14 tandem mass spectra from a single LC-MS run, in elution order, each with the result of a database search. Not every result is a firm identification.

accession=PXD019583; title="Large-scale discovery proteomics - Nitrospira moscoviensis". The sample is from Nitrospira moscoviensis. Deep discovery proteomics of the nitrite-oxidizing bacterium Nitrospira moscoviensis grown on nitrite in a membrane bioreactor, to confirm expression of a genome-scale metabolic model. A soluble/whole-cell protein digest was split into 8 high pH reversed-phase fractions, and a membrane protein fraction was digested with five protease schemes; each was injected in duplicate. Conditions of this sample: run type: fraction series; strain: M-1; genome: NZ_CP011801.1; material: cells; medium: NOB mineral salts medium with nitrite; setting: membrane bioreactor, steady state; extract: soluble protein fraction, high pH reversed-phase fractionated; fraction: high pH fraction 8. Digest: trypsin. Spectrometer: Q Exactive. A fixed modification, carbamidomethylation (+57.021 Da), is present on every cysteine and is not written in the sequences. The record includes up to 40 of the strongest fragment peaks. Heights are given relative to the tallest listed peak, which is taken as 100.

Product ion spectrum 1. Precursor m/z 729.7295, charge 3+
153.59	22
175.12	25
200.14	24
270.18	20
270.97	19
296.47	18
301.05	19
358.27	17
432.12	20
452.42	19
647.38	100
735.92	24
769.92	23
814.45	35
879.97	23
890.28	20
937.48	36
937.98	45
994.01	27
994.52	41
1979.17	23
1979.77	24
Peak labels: 175.12 -> y1 +R | 647.38 -> y5 | 814.45 -> y14++ | 879.97 -> y15++ +M | 937.48 -> y16++ +D | 994.01 -> y17++ +I | 200.14 -> b2 +AK | 769.92 -> y13-H2O++ | 937.98 -> y16++ M+1 | 994.52 -> y17++ M+1
Candidate: AKIDMASPNINLRDPVLYR via the M+1 peak - 0.90
Elemental formula: C96H160N28O28S
Cleavages seen: 6 of 18
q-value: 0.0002
Organism: Nitrospira moscoviensis
Precursor neutral mass: 2186.167 Da (M+1 peak)

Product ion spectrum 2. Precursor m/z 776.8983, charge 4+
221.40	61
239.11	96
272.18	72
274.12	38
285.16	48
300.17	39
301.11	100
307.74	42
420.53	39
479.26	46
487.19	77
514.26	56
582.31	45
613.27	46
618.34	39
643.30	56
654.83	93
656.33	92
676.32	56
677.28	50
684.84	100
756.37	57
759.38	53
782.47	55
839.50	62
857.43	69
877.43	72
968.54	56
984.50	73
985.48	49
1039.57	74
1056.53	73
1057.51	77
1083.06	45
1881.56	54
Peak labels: 782.47 -> y7 | 839.50 -> y8 +G | 968.54 -> y9 +E | 1039.57 -> y10 +A | 301.11 -> b3 +NAD | 487.19 -> b4 +W
Candidate: NADWIIDLGPEGGDRGGEIVAEGPPKEIAK via the M+1 peak - 0.60 or other - 0.40
Precursor neutral mass: 3103.564 Da (M+1 peak)

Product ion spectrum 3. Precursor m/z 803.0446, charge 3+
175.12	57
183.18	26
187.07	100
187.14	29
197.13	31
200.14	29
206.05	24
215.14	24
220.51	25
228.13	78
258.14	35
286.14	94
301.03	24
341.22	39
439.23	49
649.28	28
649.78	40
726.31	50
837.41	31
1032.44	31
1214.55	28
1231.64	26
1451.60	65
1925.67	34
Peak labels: 175.12 -> y1 +R | 439.23 -> y3 +TY | 649.28 -> y10++ | 1451.60 -> y12 +PG | 726.31 -> y12++ | 187.07 -> b2 +DA | 286.14 -> b3 +V | 258.14 -> a3 | 200.14 -> IN-CO internal | 228.13 -> IN internal | 341.22 -> INL internal | 649.78 -> y10++ M+1
Candidate: DAVINLLDTPGHQDFSEDTYR via the M+1 peak - 0.90
Elemental formula: C104H156N28O38
Cleavages seen: 6 of 20
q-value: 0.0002
Organism: Nitrospira moscoviensis
Precursor neutral mass: 2406.112 Da (M+1 peak)

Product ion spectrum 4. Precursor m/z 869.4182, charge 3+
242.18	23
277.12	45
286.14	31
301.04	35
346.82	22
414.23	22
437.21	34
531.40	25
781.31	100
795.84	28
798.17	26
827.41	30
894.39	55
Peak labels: 437.21 -> y3 +FDR | 781.31 -> y7 | 894.39 -> y8 +L | 795.84 -> y15++ | 242.18 -> b2 +LK | 414.23 -> b4 +DG | 277.12 -> FE internal | 286.14 -> DGI internal
Candidate: LKDGIFEVLATNGDTHLGGDDFDR via the M+1 peak - 0.85 or other - 0.15
Elemental formula: C113H173N31O40
Cleavages seen: 6 of 23
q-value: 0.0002
Organism: Nitrospira moscoviensis
Precursor neutral mass: 2605.233 Da (M+1 peak)

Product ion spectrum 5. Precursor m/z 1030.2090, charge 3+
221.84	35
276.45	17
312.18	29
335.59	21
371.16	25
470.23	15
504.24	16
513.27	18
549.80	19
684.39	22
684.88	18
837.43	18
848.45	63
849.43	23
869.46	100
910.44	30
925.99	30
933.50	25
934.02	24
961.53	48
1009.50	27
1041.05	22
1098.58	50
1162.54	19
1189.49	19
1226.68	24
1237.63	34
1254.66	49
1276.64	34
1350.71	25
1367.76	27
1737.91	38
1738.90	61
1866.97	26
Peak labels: 312.18 -> y2 +HR | 848.45 -> y7 | 961.53 -> y8 +I | 1098.58 -> y9 +H | 549.80 -> y9++ | 1367.76 -> y12 +GLV | 684.39 -> y12++ | 1737.91 -> y16 | 869.46 -> y16++ | 925.99 -> y17++ +L | 910.44 -> b8 | 1009.50 -> b9 +V | 1237.63 -> b11 +EV | 1350.71 -> b12 +L | 371.16 -> PGTD internal | 1738.90 -> y16 M+1
Candidate: KIMDFGAFVEVLPGTDGLVHISQLAHHR via the M+1 peak - 0.90
Elemental formula: C140H219N39O38S
Cleavages seen: 9 of 27
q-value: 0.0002
Organism: Nitrospira moscoviensis
Precursor neutral mass: 3087.605 Da (M+1 peak)

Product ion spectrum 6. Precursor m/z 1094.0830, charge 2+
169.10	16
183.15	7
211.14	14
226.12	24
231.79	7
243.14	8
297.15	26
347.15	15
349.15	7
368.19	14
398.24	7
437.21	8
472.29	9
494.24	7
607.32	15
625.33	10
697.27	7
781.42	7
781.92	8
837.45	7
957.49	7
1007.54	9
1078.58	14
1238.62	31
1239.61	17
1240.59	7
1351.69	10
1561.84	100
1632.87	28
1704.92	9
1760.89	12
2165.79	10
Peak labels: 472.29 -> y4 | 837.45 -> y7 +TTY | 1007.54 -> y9 +GI | 1078.58 -> y10 +A | 1238.62 -> y11 +C | 1351.69 -> y12 +L | 1561.84 -> y14 +PL | 781.42 -> y14++ | 1632.87 -> y15 +A | 625.33 -> b8 | 607.32 -> b8-H2O | 169.10 -> PA internal | 183.15 -> PL-CO internal | 211.14 -> PL internal | 226.12 -> PAG internal | 297.15 -> PAGA internal | 368.19 -> PAGAA internal | 781.92 -> y14++ M+1
Candidate: GLSPAGAAPLLCAGITTYSPLR via the M+1 peak - 0.90
Elemental formula: C97H160N26O29S
Cleavages seen: 8 of 21
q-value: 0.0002
Organism: Nitrospira moscoviensis
Precursor neutral mass: 2186.151 Da (M+1 peak)

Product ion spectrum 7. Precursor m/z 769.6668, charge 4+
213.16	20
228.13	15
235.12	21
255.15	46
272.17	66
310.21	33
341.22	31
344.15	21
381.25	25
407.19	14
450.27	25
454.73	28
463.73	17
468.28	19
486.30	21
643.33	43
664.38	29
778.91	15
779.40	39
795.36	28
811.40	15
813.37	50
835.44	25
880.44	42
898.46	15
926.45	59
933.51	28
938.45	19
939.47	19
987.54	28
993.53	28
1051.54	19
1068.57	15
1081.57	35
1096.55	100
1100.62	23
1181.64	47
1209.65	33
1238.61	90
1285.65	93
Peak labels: 938.45 -> y8 | 1051.54 -> y9 +L | 1285.65 -> y11 +PH | 643.33 -> y11++ | 778.91 -> y14++ +ASI | 835.44 -> y15++ +L | 933.51 -> y17++ +PV | 813.37 -> b7 | 407.19 -> b7++ | 926.45 -> b8 +L | 463.73 -> b8++ | 1096.55 -> b10 +LG | 1209.65 -> b11 +L | 795.36 -> b7-H2O | 454.73 -> b8-H2O++ | 898.46 -> a8 | 1068.57 -> a10 | 1181.64 -> a11 | 213.16 -> VL internal | 235.12 -> PH internal | 310.21 -> LPV internal | 381.25 -> LGLP internal | 468.28 -> PVLAS internal
Candidate: RPEEAETLLGLPVLASIPHLQTAYQAEK via the M+1 peak - 0.90
Elemental formula: C138H224N36O43
Cleavages seen: 9 of 27
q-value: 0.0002
Organism: Nitrospira moscoviensis
Precursor neutral mass: 3074.638 Da (M+1 peak)

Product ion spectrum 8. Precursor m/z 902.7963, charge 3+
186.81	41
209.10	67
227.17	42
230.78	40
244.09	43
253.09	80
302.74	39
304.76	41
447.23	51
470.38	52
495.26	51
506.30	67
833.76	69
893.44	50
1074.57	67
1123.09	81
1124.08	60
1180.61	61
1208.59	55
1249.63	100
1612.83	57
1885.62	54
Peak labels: 447.23 -> y4 | 495.26 -> y9++ | 1123.09 -> y20++ | 1180.61 -> y21++ +D | 209.10 -> b2 +AH
Candidate: AHHDVFNVLLQVLDDGRLTDSQGR via the M+1 peak - 0.60 or other - 0.40
Precursor neutral mass: 2705.367 Da (M+1 peak)

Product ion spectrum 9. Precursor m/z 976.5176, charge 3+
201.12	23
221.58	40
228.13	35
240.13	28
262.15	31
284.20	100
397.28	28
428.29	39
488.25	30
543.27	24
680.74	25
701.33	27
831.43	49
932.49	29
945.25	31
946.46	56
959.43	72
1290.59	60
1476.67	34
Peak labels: 262.15 -> y2 +SR | 831.43 -> y7 | 946.46 -> y8 +D | 1290.59 -> y11 +SQE | 284.20 -> b3 +IGL | 397.28 -> b4 +I | 701.33 -> y6-NH3 | 201.12 -> LS internal | 228.13 -> LN internal
Candidate: IGLILEAIAEKEGLSVSQEDLNNEVSR via the M+1 peak - 0.90
Elemental formula: C125H212N34O46
Cleavages seen: 6 of 26
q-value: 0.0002
Organism: Nitrospira moscoviensis
Precursor neutral mass: 2926.531 Da (M+1 peak)

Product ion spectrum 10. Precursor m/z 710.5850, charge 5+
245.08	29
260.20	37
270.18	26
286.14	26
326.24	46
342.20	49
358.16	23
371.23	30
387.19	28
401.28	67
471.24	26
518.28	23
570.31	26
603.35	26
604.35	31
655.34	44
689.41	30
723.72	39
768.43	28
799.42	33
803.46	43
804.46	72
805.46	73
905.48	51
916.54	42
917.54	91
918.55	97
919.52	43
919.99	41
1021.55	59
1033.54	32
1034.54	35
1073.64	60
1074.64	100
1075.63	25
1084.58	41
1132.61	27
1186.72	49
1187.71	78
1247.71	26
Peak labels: 260.20 -> y2 +LK | 518.28 -> y4 +EE | 655.34 -> y5 +H | 768.43 -> y6 +L | 905.48 -> y7 +H | 1033.54 -> y8 +Q | 1132.61 -> y9 +V | 1084.58 -> y18++ | 799.42 -> y20+++ +DI | 326.24 -> b3 +VLI | 371.23 -> y3-H2O | 1021.55 -> b10-H2O | 286.14 -> GLD internal | 342.20 -> ILD internal | 358.16 -> LDE internal | 387.19 -> TGLD internal | 471.24 -> ILDE internal | 1034.54 -> y8 M+1
Candidate: VLILDEPTTGLDITTQHNVIELVQHLHEELK via the M+1 peak - 0.80 or VLILDEPTTGLDITTQHN(+0.98)VIELVQHLHEELK - 0.05
Either deamidation, or the instrument picked a heavier isotope.
Organism: Nitrospira moscoviensis
Precursor neutral mass: 3547.889 Da (M+1 peak)

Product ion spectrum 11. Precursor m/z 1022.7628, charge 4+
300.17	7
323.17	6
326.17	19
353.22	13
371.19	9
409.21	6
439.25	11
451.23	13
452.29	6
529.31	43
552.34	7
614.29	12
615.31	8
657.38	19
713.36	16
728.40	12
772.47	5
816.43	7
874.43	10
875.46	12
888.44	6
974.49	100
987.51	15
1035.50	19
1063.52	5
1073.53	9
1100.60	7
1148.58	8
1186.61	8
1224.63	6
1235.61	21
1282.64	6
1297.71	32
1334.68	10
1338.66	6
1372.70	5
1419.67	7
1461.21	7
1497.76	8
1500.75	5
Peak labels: 816.43 -> y6 | 1073.53 -> y8 +EQ | 1186.61 -> y9 +L | 1372.70 -> y10 +W | 1500.75 -> y11 +Q | 1282.64 -> y21++ | 1461.21 -> y24++ +LDE | 974.49 -> y24+++ | 615.31 -> b5 | 1338.66 -> y22-NH3++ | 1235.61 -> b22-H2O++ | 326.17 -> PDI internal | 371.19 -> IQE internal | 439.25 -> PDIL internal | 552.34 -> PDILL internal
Candidate: LMIQEPDILLLDEPTNHLDAESVQWLEQHLQQYK via the M+1 peak - 0.60 or other - 0.40
Precursor neutral mass: 4087.022 Da (M+1 peak)

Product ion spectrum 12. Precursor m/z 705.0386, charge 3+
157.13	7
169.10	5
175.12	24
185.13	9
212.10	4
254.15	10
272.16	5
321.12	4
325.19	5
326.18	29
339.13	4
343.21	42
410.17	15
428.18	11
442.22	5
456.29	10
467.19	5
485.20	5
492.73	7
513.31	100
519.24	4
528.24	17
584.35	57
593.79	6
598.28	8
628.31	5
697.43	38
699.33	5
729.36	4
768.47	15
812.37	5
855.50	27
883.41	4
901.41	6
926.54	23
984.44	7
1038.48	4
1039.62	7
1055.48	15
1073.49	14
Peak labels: 175.12 -> y1 +R | 343.21 -> y3 +PA | 456.29 -> y4 +I | 513.31 -> y5 +G | 584.35 -> y6 +A | 697.43 -> y7 +L | 768.47 -> y8 +A | 855.50 -> y9 +S | 926.54 -> y10 +A | 1039.62 -> y11 +I | 428.18 -> b5 | 485.20 -> b6 +G | 598.28 -> b7 +I | 699.33 -> b8 +T | 1073.49 -> b12 | 326.18 -> y3-NH3 | 339.13 -> b4-H2O | 410.17 -> b5-H2O | 467.19 -> b6-H2O | 984.44 -> b11-H2O | 1055.48 -> b12-H2O | 157.13 -> AI-CO internal | 169.10 -> PA internal | 185.13 -> AI internal | 254.15 -> GIT-H2O internal | 272.16 -> GIT internal
Candidate: DGPSAGITMATAIASALAGIPAR via the M+1 peak - 0.99
Elemental formula: C90H154N26O30S
Cleavages seen: 14 of 22
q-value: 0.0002
Organism: Nitrospira moscoviensis
Precursor neutral mass: 2112.094 Da (M+1 peak)

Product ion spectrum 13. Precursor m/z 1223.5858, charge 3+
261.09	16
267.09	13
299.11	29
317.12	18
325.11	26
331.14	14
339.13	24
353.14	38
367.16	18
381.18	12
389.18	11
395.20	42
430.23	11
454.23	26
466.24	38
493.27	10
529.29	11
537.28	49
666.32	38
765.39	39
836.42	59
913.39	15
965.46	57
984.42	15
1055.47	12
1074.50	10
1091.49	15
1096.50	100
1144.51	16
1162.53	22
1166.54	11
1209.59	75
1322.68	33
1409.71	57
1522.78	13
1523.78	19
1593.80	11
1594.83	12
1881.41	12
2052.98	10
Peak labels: 395.20 -> y3 +GYR | 466.24 -> y4 +A | 537.28 -> y5 +A | 666.32 -> y6 +E | 765.39 -> y7 +V | 836.42 -> y8 +A | 965.46 -> y9 +E | 1096.50 -> y10 +M | 1209.59 -> y11 +I | 1322.68 -> y12 +L | 1409.71 -> y13 +S | 1522.78 -> y14 +L | 2052.98 -> y19 | 1166.54 -> y34+++ | 430.23 -> b5 | 529.29 -> b6 +V | 1091.49 -> b12 | 1162.53 -> b13 +A | 1144.51 -> b13-H2O | 454.23 -> PDLQ internal | 1523.78 -> y14 M+1
Candidate: GLSTAVGDEGGFAPDLQSNEEALSLIMEAVEAAGYR via the M+1 peak - 0.90
Elemental formula: C157H247N41O58S
Cleavages seen: 18 of 35
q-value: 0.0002
Organism: Nitrospira moscoviensis
Precursor neutral mass: 3667.736 Da (M+1 peak)

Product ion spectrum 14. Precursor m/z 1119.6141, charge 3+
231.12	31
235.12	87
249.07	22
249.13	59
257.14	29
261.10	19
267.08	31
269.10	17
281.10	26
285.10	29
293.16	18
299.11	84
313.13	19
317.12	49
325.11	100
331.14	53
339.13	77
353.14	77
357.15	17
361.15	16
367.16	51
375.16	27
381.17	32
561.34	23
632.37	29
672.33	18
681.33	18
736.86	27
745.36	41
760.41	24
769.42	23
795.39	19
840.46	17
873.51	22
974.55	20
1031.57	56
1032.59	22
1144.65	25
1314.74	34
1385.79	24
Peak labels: 632.37 -> y6 | 760.41 -> y7 +Q | 873.51 -> y8 +I | 974.55 -> y9 +T | 1031.57 -> y10 +G | 1144.65 -> y11 +I | 1314.74 -> y13 +GI | 1385.79 -> y14 +A | 769.42 -> b8-NH3 | 840.46 -> b9-NH3
Candidate: QPPPPGLVASCQEAGVIGVLAGIIGTIQATEALK via the M+1 peak - 0.60 or other - 0.40
Precursor neutral mass: 3355.820 Da (M+1 peak)